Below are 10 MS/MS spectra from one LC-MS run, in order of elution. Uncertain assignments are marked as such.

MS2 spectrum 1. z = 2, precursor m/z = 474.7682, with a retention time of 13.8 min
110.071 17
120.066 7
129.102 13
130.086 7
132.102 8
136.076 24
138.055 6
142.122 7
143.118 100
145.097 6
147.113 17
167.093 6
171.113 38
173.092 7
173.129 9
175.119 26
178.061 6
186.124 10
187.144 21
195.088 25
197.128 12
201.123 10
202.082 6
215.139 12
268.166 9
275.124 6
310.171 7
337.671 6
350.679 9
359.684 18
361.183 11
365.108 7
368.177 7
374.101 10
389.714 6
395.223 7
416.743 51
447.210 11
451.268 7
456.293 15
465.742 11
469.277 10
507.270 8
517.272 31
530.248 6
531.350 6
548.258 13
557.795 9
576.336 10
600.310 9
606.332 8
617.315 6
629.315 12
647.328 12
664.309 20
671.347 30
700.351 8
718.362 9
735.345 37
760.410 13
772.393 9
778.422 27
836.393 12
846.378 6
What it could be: {"AVTAHHTVL": "99%"}
Theoretical neutral mass: 947.5189 Da
Peptide ends: one end was not made by the enzyme
Explained peaks: imm. H (110.07), y(1) (132.10), a(2) (143.12), b(2) (171.11), b(7)-H2O 2+ (350.68), b(7) 2+ (359.68), y(7) 2+ (389.71), internal TAHH (447.21), y(4)-H2O (451.27), y(4) (469.28), y(5) (606.33), b(6) (617.32), b(7)-H2O (700.35), b(7) (718.36), y(7)-H2O (760.41), y(7) (778.42)

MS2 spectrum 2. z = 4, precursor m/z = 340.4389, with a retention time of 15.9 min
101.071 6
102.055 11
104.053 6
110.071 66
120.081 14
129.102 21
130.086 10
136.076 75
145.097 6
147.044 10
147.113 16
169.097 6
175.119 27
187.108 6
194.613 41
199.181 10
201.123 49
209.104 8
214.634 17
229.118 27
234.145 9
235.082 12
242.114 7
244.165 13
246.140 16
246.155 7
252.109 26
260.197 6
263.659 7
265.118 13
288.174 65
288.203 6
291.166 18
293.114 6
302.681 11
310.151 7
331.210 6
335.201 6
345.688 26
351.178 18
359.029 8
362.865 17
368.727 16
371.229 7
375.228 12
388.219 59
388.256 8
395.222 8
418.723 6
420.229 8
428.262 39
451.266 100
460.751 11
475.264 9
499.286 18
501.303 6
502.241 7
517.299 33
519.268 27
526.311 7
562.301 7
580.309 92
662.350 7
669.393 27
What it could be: {"VTAHLAEAHPGVR picked at isotope +1": "99%"}
Theoretical neutral mass: 1356.7262 Da
Taxon: Streptomyces albidoflavus
Explained peaks: imm. E (102.06), imm. H (110.07), y(1) (175.12), b(2) (201.12), y(4) 2+ (214.63), a(3) (244.17), internal TAH (310.15), y(3) (331.21), y(10) 3+ (362.87), y(8) 2+ (418.72), y(12) 3+ (420.23), y(4) (428.26), y(9) 2+ (475.26)

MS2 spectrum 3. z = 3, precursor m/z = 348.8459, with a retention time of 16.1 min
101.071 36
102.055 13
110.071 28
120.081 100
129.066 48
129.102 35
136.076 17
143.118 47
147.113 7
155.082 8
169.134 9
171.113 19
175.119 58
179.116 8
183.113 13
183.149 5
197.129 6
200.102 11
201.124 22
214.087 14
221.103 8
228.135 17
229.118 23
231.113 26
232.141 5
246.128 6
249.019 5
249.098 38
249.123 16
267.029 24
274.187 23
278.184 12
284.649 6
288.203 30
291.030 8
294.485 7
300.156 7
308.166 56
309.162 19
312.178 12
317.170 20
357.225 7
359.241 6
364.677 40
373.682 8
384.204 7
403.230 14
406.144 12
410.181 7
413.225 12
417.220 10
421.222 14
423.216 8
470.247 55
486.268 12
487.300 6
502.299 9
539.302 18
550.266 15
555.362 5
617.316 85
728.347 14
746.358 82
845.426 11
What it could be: {"AGAVEFGTHR": "99%"}
Theoretical neutral mass: 1043.5148 Da
Taxon: Streptomyces albidoflavus
Peptide ends: one end was not made by the enzyme
Explained peaks: a(2) (101.07), imm. E (102.06), imm. H (110.07), imm. F (120.08), b(2) (129.07), internal AV-CO (143.12), internal AV (171.11), y(1) (175.12), b(3) (200.10), internal VE-CO (201.12), internal GAV (228.14), internal VE (229.12), y(5)-H2O 2+ (300.16), y(5) 2+ (309.16), y(2) (312.18), y(6)-H2O 2+ (364.68), y(6) 2+ (373.68), y(3) (413.23), y(7) 2+ (423.22), y(4) (470.25), y(5) (617.32), y(6)-H2O (728.35), y(6) (746.36), y(7) (845.43)

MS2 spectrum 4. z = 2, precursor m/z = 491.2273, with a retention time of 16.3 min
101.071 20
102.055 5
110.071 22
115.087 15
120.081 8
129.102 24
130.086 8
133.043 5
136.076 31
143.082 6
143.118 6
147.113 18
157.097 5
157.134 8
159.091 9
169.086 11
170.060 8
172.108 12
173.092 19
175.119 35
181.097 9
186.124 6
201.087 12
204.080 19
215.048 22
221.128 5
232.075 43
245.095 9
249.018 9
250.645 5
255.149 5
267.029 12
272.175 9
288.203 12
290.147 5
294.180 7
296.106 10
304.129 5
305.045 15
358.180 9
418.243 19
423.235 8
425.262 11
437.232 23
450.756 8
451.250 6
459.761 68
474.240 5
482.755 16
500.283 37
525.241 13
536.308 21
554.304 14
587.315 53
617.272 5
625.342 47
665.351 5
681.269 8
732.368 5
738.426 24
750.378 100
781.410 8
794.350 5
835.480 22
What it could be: {"AC(+57.02)YSPVER": "98%"}
Theoretical neutral mass: 980.4386 Da
Peptide ends: one end was not made by the enzyme
Explained peaks: imm. E (102.06), imm. C(cam) (133.04), imm. Y (136.08), y(1) (175.12), a(2) (204.08), b(2) (232.08), y(4) 2+ (250.65), y(4) (500.28), y(5) (587.32), y(6)-H2O (732.37), y(6) (750.38)

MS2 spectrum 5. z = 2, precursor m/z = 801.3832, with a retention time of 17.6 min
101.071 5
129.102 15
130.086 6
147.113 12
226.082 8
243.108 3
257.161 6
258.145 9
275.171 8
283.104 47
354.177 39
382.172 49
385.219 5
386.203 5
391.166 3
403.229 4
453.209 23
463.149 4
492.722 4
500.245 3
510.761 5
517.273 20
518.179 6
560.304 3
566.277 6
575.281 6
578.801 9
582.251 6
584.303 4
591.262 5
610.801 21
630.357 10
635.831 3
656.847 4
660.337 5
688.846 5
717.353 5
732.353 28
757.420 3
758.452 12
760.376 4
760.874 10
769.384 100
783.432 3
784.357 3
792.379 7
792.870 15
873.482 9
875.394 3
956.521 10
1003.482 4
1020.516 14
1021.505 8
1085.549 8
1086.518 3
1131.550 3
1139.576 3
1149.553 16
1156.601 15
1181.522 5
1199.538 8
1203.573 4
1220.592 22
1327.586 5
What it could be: {"AN(-17.03)GGVAEM(+15.99)DKINQQK": "75%"}
Explained peaks: imm. Q (101.07), y(1)-H2O (129.10), y(1)-NH3 (130.09), y(1) (147.11), b(3) (226.08), internal NQ (243.11), y(2)-H2O (257.16), y(2)-NH3 (258.15), y(2) (275.17), b(4) (283.10), a(5) (354.18), b(5) (382.17), y(3)-H2O (385.22), y(3)-NH3 (386.20), internal M(+15.99)DK (391.17), y(3) (403.23), b(6) (453.21), internal AEM(+15.99)D (463.15), y(4)-NH3 (500.25), y(8) 2+ (510.76), y(4) (517.27), y(9)-H2O 2+ (566.28), y(9) 2+ (575.28), y(10)-CH4SO 2+ (578.80), b(7) (582.25), b(12)-H2O 2+ (591.26), y(10) 2+ (610.80), y(5) (630.36), y(12)-CH4SO 2+ (656.85), y(11) 2+ (660.34), y(12) 2+ (688.85), y(13) 2+ (717.35), y(6) (758.45), precursor-CH4SO 2+ (769.38), precursor-H2O 2+ (792.38), precursor-NH3 2+ (792.87), y(7) (873.48), y(8)-CH4SO (956.52), y(8)-NH3 (1003.48), y(8) (1020.52), y(9)-H2O (1131.55), y(9) (1149.55), y(10)-CH4SO (1156.60), b(12)-H2O (1181.52), b(12) (1199.54), y(10)-NH3 (1203.57), y(10) (1220.59), b(13) (1327.59)

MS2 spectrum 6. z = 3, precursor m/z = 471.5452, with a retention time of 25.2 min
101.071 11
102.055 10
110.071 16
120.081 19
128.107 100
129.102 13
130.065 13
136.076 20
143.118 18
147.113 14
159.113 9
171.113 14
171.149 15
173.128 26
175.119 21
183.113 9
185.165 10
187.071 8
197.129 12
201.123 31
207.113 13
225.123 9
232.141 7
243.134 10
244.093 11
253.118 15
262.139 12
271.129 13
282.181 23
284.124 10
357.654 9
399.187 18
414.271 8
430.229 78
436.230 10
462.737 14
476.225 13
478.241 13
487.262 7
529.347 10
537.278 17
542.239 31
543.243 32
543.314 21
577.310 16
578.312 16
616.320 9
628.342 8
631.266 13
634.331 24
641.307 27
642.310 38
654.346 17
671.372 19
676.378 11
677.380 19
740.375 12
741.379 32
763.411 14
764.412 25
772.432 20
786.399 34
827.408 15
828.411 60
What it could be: {"AYHGMAM(+15.99)PTFNR picked at isotope +1": "75%"}
Explained peaks: imm. H (110.07), imm. F (120.08), imm. Y (136.08), y(1) (175.12), a(2) (207.11), y(3) (436.23), y(4) (537.28), y(5)-H2O (616.32), b(6) (631.27), y(5) (634.33)

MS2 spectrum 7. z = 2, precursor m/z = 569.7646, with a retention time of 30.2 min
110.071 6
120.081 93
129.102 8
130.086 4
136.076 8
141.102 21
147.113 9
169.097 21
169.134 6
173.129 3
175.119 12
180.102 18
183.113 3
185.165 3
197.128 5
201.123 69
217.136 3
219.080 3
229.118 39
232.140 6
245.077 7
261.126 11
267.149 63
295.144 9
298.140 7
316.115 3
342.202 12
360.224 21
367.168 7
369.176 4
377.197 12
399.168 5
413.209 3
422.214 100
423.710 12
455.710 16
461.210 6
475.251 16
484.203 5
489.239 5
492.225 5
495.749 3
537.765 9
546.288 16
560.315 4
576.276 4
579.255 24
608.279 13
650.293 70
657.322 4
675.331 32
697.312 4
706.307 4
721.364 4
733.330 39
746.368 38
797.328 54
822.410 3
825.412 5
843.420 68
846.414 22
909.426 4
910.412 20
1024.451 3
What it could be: {"DEATIFGGDGR picked at isotope +1": "75%"}
Explained peaks: imm. F (120.08), y(1) (175.12), y(2) (232.14), b(2) (245.08), b(3) (316.12), y(5) (461.21), y(6) (608.28), y(7) (721.36), y(8) (822.41)

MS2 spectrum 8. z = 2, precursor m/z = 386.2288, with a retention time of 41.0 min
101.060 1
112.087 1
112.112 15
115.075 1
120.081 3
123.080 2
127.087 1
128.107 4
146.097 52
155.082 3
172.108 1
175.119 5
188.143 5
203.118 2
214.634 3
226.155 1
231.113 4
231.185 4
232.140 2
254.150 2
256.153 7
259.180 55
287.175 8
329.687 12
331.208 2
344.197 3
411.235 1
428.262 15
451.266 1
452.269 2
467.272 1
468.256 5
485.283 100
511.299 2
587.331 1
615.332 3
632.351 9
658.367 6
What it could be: {"(+26.02)-IFGPVGR": "75%"}
Explained peaks: imm. R-NH3 (112.09), a(1) (112.11), imm. F (120.08), internal GP-CO (127.09), internal GP (155.08), y(1) (175.12), y(4) 2+ (214.63), y(2) (232.14), internal GPV (254.15), a(2) (259.18), b(2) (287.18), y(3) (331.21), b(3) (344.20), y(4)-NH3 (411.24), y(4) (428.26), y(5)-NH3 (468.26), y(5) (485.28), y(6) (632.35)

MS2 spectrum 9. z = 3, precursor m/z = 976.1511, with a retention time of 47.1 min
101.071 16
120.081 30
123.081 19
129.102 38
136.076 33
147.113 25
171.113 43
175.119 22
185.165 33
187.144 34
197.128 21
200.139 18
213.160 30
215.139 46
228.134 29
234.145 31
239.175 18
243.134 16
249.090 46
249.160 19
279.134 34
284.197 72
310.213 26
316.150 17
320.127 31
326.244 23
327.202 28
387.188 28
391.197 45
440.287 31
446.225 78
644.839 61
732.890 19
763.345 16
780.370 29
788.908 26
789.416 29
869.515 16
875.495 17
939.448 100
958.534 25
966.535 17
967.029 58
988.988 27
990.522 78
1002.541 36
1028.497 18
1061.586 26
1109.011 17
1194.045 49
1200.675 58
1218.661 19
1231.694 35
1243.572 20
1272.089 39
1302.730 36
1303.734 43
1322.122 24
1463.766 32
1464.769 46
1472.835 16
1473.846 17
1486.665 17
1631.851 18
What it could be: {"VAIVGVGNC(+57.02)AASLVQGVEYYKDADPDSK picked at isotope +1": "90%"}
Theoretical neutral mass: 2924.4226 Da
Explained peaks: imm. Q (101.07), y(1)-H2O (129.10), imm. Y (136.08), y(1) (147.11), b(2) (171.11), y(2) (234.15), b(3) (284.20), b(5) (440.29), y(4) (446.23), y(19) 2+ (1028.50), y(22) 2+ (1194.05), y(23) 2+ (1243.57), y(24) 2+ (1272.09), y(13) (1486.67)

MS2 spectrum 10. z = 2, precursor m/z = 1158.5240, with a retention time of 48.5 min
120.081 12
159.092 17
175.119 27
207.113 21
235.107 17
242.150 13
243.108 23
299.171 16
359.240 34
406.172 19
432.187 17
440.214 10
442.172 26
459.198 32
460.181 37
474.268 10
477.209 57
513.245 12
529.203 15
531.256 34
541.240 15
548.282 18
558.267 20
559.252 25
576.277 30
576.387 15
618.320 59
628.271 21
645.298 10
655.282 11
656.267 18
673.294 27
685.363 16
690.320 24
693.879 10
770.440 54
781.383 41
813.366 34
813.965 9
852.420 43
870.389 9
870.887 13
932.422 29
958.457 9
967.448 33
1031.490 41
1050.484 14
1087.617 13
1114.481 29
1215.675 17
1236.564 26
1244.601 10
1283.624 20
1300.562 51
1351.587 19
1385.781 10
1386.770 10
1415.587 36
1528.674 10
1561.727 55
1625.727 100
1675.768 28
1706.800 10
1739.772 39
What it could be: {"SFGNAVNPLDWM(+15.99)DAYGSDALR picked at isotope +1": "99%"}
Theoretical neutral mass: 2314.0324 Da
Taxon: Streptomyces albidoflavus
Explained peaks: imm. F (120.08), imm. W (159.09), y(1) (175.12), a(2) (207.11), b(2) (235.11), internal GNA (243.11), y(3) (359.24), b(4) (406.17), internal NPLD (440.21), b(5)-H2O (459.20), b(5)-NH3 (460.18), y(4) (474.27), b(5) (477.21), a(6) (548.28), b(6)-H2O (558.27), b(6)-NH3 (559.25), b(6) (576.28), y(6) (618.32), b(7)-NH3 (673.29), b(7) (690.32), y(7) (781.38), y(14) 2+ (813.37), y(8) (852.42), y(15) 2+ (870.39), y(15) 2+ isotope (870.89), y(9) (967.45), y(10)-CH4SO (1050.48), y(10) (1114.48), y(11)-CH4SO (1236.56), y(11) (1300.56), y(12)-CH4SO (1351.59), y(12) (1415.59), y(13) (1528.67), y(14)-CH4SO (1561.73), y(14) (1625.73), y(15)-CH4SO (1675.77), y(15) (1739.77)

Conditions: Proteins were proteolysed with trypsin. The mass spectrometer used was Orbitrap Exploris 480, with HCD as the fragmentation method.